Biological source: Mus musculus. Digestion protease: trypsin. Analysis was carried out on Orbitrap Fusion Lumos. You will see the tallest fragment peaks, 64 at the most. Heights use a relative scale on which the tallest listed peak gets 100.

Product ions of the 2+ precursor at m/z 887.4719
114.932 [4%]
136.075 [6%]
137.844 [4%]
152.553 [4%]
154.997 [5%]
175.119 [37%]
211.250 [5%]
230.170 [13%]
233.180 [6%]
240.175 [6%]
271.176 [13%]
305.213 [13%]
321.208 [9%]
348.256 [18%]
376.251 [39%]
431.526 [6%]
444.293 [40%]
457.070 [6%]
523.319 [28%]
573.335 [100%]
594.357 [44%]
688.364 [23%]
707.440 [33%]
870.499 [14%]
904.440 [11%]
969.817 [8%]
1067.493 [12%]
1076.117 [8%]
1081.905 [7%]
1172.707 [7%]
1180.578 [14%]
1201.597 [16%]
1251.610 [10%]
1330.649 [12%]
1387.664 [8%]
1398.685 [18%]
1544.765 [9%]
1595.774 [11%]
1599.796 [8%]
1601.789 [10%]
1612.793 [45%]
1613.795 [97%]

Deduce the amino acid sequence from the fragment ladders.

The precursor is at m/z 887.4719, its charge is 2+, and its neutral mass is 1772.929 Da.

The y ladder begins at 19.018 (water plus a proton) and is read from the C-terminus:
y1 175.119: +156.101 = R
y? 444.293: +269.174 = a gap (could be L/I + R, in either order)
y? 573.335: +129.042 = E
y? 688.364: +115.029 = D
y? 904.440: +216.076 = a gap (could be C + L/I, or D + T, or E + S, in either order)
y? 1067.493: +163.053 = Y
y? 1180.578: +113.085 = L/I
y? 1251.610: +71.032 = A
y? 1398.685: +147.075 = F
Final y -> MH+: 375.25 = A with the terminal +304.21

b ladder, read from the N-terminal end, beginning with a proton (1.007):
b1 376.251: +375.244 = A with the terminal +304.21
b2 523.319: +147.068 = F
b3 594.357: +71.038 = A
b4 707.440: +113.083 = L/I
b5 870.499: +163.059 = Y
b? 1201.597: +331.098 = unidentified residues
b? 1330.649: +129.052 = E
b? 1387.664: +57.015 = G
Step from the last b ion to MH+ less water: 368.26 = unidentified residues

From b 1387.664, y 175.119 and the neutral mass: 212.16 = a gap (could be L/I + V, in either order)

Partial sequence: [TMTpro]-AFALY[216.076]DEG[212.16]R. Any L could be I.

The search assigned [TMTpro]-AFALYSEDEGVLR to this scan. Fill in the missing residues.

216.076 Da is SE, whose residues add up to 216.075.
212.16 Da is VL, whose residues add up to 212.152.
Its calculated mass is 1772.927 Da, and the precursor gives 1772.929.

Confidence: 0.99
Annotation: y5 = 573.335, b3 = 594.357, y4 = 444.293, b1 = 376.251, y1 = 175.119, b4 = 707.440, b2 = 523.319, y6 = 688.364, y12 = 1398.685, a1 = 348.256, b8 = 1201.597, b5 = 870.499, y10 = 1180.578, y2-NH3 = 271.176, intact tag = 305.213, b9 = 1330.649, y9 = 1067.493, y8 = 904.440, y11 = 1251.610, b10 = 1387.664, immonium Y = 136.075